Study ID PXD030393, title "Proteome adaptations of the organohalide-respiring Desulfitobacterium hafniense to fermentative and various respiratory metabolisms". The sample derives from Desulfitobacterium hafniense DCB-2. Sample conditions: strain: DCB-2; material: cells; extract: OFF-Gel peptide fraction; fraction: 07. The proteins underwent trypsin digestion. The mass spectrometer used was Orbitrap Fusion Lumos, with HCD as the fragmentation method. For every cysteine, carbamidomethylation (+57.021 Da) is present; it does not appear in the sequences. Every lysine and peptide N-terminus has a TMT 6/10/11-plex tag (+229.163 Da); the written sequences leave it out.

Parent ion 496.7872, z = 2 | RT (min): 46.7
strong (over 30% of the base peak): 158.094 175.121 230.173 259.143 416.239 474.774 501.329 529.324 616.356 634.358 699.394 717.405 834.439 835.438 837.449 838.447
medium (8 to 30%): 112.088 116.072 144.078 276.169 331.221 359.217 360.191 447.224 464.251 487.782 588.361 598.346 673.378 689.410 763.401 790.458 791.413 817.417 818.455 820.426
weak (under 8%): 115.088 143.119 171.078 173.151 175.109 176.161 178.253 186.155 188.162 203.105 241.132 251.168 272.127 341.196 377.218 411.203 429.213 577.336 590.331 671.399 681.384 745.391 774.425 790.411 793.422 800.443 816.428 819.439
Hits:
  EGISTTR, very strong
Mods: only the fixed ones; Chemical formula: C38[13C]4H74N11[15N]O15; Cleavages seen: 6 of 6; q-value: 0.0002; Organism: Desulfitobacterium hafniense; Observed mass: 991.560 Da
Marked peaks:
mz,ion
175.121,y1
276.169,y2
377.218,y3
464.251,y4
577.336,y5
634.358,y6
359.217,b1
416.239,b2
529.324,b3
616.356,b4
717.405,b5
818.455,b6
158.094,y1-NH3
259.143,y2-NH3
360.191,y3-NH3
447.224,y4-NH3
598.346,b4-H2O
699.394,b5-H2O
800.443,b6-H2O
331.221,a1
501.329,a3
588.361,a4
689.410,a5
790.458,a6
487.782,parent-H2O^2
175.109,int TT-CO
203.105,int TT
112.088,imm R-NH3
230.173,tag ion